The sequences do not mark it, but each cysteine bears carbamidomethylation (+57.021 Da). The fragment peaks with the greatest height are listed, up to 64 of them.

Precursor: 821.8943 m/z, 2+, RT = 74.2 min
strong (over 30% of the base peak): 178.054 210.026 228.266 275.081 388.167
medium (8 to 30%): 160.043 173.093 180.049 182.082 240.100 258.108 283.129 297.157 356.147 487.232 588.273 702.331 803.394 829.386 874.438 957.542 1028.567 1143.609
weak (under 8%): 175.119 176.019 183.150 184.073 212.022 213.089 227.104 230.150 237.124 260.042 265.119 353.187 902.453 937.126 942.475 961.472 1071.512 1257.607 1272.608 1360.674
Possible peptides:
1. NCIVTKPEEFAATY - 0.99
Mass error: +1.9 ppm; Order taken from the database: N1-C2, K6-E8, F10-A12
Marked peaks:
* 275.08 = b2
* 388.17 = b3
* 283.13 = y2
* 182.08 = y1
* 588.27 = b5
* 487.23 = b4
* 356.15 = PEE internal
* 1272.61 = b11-NH3
* 1071.51 = b9
* 942.48 = b8
* 265.12 = y2-H2O
* 1360.67 = b12

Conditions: In terms of species, the sample is from Temnothorax nylanderi. The proteins had been digested by trypsin. MS/MS on Q Exactive HF, fragmentation by HCD.